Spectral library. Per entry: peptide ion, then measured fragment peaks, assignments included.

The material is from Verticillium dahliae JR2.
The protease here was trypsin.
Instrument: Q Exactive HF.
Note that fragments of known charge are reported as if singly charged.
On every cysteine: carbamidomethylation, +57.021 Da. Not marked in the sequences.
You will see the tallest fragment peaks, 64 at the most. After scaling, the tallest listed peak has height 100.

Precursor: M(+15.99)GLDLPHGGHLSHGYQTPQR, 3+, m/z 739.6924
158.964 ... 3
166.061 ... 2
175.119 ... 4 y1
177.069 ... 4 a2
205.064 ... 18 b2
217.109 ... 3
223.034 ... 3
223.056 ... 2
226.119 ... 3 internal PQ
235.118 ... 4 internal PH
252.107 ... 2 internal HGG
254.150 ... 7 b3-CH4SO
286.139 ... 2 internal GLD
290.153 ... 3 a3
318.149 ... 15 b3
369.177 ... 12 b4-CH4SO
383.200 ... 2 y3-NH3
400.229 ... 8 y3
433.175 ... 29 b4
437.241 ... 2
455.263 ... 2
482.260 ... 7 b5-CH4SO
486.222 ... 2 internal PHGGH
501.284 ... 2
518.264 ... 3 a5
546.262 ... 3 b5
629.335 ... 3 y5
662.327 ... 2 y11^2+
670.828 ... 2
686.331 ... 2
690.841 ... 3 y12^2+
713.342 ... 2 b14^2+
718.361 ... 3 p-CH4SO^3+
718.690 ... 12
733.690 ... 3 p-H2O^3+
792.396 ... 8 y6
792.871 ... 2
793.386 ... 3
795.387 ... 2
805.400 ... 2
818.898 ... 2
837.403 ... 13
849.421 ... 38 y7
892.939 ... 7
893.456 ... 12
941.947 ... 2 y17-NH3^2+
951.450 ... 3
986.479 ... 30 y8
1031.481 ... 2 b10
1036.017 ... 3
1073.503 ... 24
1073.513 ... 6 y9
1077.908 ... 2
1186.595 ... 4 y10
1219.551 ... 2
1225.999 ... 2
1437.696 ... 37 y13
1574.754 ... 34 y14
1578.158 ... 4
1653.796 ... 19 y15-H2O
1671.811 ... 100 y15
1899.921 ... 34 y17
2135.035 ... 10
2236.494 ... 3
ID confidence: 0.99

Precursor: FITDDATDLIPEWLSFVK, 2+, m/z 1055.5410
147.113 ... 2 y1
217.082 ... 2 internal TD
227.103 ... 3 internal PE
233.165 ... 28 a2
246.181 ... 2 y2
261.160 ... 15 b2
288.118 ... 2 internal DAT
302.098 ... 2 internal DDA
311.125 ... 2
330.168 ... 2 internal ITD
332.110 ... 9 internal TDD
362.208 ... 4 b3
385.134 ... 4
393.251 ... 3 y3
403.147 ... 7 internal TDDA
413.182 ... 9 internal PEW
445.189 ... 2
459.223 ... 2 b4-H2O
477.233 ... 3 b4
480.282 ... 14 y4
486.184 ... 2
516.235 ... 3
526.267 ... 7 internal IPEW
532.204 ... 2
550.213 ... 4
574.252 ... 3 b5-H2O
583.198 ... 2
592.262 ... 4 b5
593.366 ... 9 y5
595.285 ... 2
601.207 ... 3
613.309 ... 3
619.221 ... 5
629.284 ... 3
631.259 ... 3
645.291 ... 3 b6-H2O
663.301 ... 4 b6
714.288 ... 5
732.297 ... 5
742.357 ... 8
746.336 ... 3 b7-H2O
760.368 ... 4 internal PEWLSF
779.449 ... 11 y6
827.376 ... 4
841.424 ... 2
843.353 ... 2
845.393 ... 3
859.434 ... 7
861.350 ... 5
879.373 ... 8 b8
974.447 ... 5 b9-H2O
987.529 ... 3 y8-H2O
992.454 ... 5 b9
1005.542 ... 100 y8
1118.626 ... 21 y9
1231.714 ... 10 y10
1346.739 ... 12 y11
1447.779 ... 16 y12
1518.794 ... 3
1519.813 ... 3
1633.833 ... 3 y14
1748.848 ... 2
1849.902 ... 6 y16
1851.881 ... 2
ID confidence: 0.99